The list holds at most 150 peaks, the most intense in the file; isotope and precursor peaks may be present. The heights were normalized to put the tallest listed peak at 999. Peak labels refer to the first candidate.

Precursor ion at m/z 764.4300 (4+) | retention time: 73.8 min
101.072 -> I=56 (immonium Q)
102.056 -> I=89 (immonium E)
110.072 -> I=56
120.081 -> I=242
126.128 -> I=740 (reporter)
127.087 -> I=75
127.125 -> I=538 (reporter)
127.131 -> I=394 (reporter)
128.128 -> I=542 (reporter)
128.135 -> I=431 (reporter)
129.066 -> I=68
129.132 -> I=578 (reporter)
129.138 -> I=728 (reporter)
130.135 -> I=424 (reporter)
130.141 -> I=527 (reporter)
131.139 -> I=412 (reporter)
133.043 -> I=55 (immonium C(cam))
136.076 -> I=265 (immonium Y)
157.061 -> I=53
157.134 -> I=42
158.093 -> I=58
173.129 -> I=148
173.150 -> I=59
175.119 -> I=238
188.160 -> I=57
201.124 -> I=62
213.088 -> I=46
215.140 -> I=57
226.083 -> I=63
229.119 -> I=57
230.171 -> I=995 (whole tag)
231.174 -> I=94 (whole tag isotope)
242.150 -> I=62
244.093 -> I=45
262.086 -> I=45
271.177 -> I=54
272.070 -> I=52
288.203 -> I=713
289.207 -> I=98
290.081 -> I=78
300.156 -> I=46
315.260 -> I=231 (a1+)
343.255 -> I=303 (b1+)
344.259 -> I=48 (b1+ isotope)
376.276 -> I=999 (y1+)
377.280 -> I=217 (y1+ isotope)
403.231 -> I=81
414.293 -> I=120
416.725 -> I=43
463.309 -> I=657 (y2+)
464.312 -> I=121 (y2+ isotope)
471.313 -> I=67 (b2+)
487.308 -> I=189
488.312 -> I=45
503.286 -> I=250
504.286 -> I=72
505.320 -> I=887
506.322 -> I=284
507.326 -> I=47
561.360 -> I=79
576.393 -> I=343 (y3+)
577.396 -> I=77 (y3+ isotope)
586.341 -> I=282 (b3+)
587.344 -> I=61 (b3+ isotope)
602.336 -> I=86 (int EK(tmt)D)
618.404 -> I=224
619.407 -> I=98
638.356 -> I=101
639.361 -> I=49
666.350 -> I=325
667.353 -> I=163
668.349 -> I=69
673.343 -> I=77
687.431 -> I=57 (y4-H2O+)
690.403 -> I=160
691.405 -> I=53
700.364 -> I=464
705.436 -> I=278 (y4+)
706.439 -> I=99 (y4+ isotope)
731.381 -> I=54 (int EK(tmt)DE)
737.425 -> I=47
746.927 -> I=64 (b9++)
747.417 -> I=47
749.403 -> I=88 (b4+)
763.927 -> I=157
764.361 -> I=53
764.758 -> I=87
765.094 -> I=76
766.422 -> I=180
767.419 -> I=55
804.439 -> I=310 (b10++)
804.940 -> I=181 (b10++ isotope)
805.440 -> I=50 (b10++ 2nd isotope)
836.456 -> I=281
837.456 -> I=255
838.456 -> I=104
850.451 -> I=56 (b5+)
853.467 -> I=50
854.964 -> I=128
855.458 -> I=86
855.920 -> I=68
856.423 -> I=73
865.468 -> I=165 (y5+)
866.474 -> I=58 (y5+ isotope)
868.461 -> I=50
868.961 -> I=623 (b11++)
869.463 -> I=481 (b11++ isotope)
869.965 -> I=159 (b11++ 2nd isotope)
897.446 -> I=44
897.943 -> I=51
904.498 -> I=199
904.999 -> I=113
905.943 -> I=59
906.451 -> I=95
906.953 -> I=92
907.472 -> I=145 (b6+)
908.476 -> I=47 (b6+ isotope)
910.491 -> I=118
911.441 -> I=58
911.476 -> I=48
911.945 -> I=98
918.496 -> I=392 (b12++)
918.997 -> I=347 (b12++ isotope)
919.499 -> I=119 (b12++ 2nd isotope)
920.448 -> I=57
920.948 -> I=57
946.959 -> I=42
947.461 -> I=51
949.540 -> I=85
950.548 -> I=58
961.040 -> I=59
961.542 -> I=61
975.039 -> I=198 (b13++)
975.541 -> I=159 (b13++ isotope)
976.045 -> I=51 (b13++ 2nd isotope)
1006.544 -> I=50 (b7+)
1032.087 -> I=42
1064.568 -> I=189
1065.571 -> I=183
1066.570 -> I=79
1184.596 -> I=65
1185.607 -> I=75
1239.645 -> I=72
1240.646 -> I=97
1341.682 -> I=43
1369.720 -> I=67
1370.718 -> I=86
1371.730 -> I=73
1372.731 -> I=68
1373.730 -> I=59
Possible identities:
1) (tmt)-LQDYTGVEK(tmt)DEVILQC(cam)EISK(tmt) (confidence 90%)
Modifications: a TMT 6/10/11-plex tag on the N-terminus, a TMT 6/10/11-plex tag on K9, carbamidomethylation on C16 and a TMT 6/10/11-plex tag on K20
Monoisotopic mass: 3053.6563 Da
Share of listed intensity explained: 57%
Bond coverage: 17 of 19
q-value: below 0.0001
Protein: Titin (Ttn, A2ASS6)
Residues: 13813-13832
Taxon: Mus musculus
Precursor neutral mass: 3053.691 Da
Residues whose order the peaks leave open: E8-K9, L14-Q15

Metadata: The sample is from Mus musculus. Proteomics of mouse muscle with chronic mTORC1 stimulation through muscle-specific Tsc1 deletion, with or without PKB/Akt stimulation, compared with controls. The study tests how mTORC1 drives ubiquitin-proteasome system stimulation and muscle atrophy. Peptides were produced with trypsin as the protease. Instrument = Q Exactive HF.